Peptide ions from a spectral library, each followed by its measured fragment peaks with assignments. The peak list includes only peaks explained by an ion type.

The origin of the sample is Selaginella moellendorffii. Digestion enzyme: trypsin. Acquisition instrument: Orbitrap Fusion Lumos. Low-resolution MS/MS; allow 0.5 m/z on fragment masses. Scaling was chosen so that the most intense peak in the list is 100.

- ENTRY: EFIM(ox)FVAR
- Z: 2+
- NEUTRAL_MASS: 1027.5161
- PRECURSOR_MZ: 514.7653
                 mz  relative abundance                 Ion
===========================================================
             175.15                   2                  y1
             246.26                  10                  y2
             345.33                   7                  y3
             372.30                   7              b3-H2O
             376.78                   8                y6++
             390.30                   2                  b3
             492.43                  16                  y4
             505.98                 100          prec-H2O++
             639.57                   9                  y5
             640.42                   4          y5 isotope
             666.43                   9              b5-H2O
             752.66                   4                  y6
             765.54                  17              b6-H2O
             766.52                   6      b6-H2O isotope
             783.51                   3                  b6
             836.63                   6              b7-H2O
END
Match probability: 0.99